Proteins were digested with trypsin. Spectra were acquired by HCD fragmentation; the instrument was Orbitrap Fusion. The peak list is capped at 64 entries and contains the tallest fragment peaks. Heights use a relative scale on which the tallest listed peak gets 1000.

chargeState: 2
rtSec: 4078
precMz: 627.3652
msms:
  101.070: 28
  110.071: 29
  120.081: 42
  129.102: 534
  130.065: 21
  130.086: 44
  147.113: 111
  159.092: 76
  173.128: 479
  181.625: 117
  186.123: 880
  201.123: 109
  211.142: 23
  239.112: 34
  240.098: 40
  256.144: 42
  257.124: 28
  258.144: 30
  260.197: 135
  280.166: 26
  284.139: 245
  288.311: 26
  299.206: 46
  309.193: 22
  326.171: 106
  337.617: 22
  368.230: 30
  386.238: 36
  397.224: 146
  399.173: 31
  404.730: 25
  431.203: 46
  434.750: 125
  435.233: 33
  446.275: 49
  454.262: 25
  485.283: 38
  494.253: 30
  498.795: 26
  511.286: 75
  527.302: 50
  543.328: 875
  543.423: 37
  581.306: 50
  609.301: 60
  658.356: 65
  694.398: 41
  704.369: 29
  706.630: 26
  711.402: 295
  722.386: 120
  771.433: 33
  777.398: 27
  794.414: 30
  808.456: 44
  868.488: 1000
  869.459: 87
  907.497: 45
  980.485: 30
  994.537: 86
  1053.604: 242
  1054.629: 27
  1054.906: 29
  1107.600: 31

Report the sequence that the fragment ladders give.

Converting the precursor at m/z 627.3652 (2+) to neutral mass gives 1252.716 Da.

y-ion series, C-terminus onward, starting at 19.018 (water plus a proton):
y1 147.113: +128.095 = K
y2 260.197: +113.084 = L/I
y3 446.275: +186.078 = W
y4 543.328: +97.053 = P
y5 658.356: +115.028 = D
y6 771.433: +113.077 = L/I
y7 868.488: +97.055 = P
y9 1053.604: +185.116 = a gap consistent with G + K
The gap from the last y ion to the whole peptide (MH+) is 200.12, which corresponds to a gap consistent with L/I + S, or T + V

The b-ion series, read from the N-terminus, with a start of 1.007 (one proton):
b2 201.123: +200.116 = a gap consistent with L/I + S, or T + V
b3 258.144: +57.021 = G
b4 386.238: +128.094 = K
b ion 711.402: +325.164 = an open gap
b ion 808.456: +97.054 = P
b ion 994.537: +186.081 = W
Delta (MH+ - H2O - last b): 241.18 = a gap consistent with K + L/I

Sequence with mass gaps: <200.116>GKPLDPWLK. L stands for leucine or isoleucine, which have the same mass.

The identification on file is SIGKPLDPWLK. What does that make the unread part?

SI weighs 200.116, for the gap of 200.116.
The whole peptide comes to 1252.718 Da, against 1252.716 measured.

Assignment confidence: almost certain, 99%
Peak labels: y1-H2O (129.10), y1-NH3 (130.09), y1 (147.11), W immonium (159.09), a2 (173.13), internal-GK (186.12), b2 (201.12), internal-PL (211.14), internal-PW-CO (256.14), b3 (258.14), y2 (260.20), internal-PW (284.14), internal-IGK (299.21), internal-PLD (326.17), b4-H2O (368.23), b4 (386.24), internal-PWL (397.22), b8^2+ (404.73), y7^2+ (434.75), y3 (446.28), internal-KPLD (454.26), y8^2+ (498.80), y9^2+ (527.30), y4 (543.33), internal-PLDPW (609.30), y5 (658.36), b7 (711.40), internal-PLDPWL (722.39), y6 (771.43), b8 (808.46), y7 (868.49), b9 (994.54), y9 (1053.60)